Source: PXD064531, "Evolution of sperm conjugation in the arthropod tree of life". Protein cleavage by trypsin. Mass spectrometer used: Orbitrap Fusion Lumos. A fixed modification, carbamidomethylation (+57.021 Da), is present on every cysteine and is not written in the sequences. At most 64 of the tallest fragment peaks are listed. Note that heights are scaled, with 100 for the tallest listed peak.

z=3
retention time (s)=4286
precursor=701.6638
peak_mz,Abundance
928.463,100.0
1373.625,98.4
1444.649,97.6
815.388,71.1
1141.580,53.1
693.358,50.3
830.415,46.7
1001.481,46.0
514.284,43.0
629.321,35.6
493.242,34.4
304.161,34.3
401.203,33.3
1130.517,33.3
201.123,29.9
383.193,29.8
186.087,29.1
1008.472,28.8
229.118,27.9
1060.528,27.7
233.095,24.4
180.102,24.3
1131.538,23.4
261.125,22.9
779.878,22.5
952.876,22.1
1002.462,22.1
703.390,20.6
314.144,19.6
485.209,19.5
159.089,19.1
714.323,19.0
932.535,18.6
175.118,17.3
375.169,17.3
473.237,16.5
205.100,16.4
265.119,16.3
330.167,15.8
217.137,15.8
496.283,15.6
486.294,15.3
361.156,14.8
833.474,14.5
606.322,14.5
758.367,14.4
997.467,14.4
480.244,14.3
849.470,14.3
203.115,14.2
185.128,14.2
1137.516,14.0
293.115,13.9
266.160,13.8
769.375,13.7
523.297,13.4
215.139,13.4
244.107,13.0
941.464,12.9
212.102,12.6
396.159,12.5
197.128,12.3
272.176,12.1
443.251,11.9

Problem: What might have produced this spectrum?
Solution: AGGQTMLAGWEGNHSISCVK
Posterior probability: 99%

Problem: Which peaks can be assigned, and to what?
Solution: 493.242 is y4, 606.322 is y5, 693.358 is y6, 830.415 is y7, 1001.481 is y9, 1130.517 is y10, 1373.625 is y12, 1444.649 is y13, 186.087 is b3, 314.144 is b4, 714.323 is y13-17^2+, 396.159 is int GNHS, 159.089 is Imm-W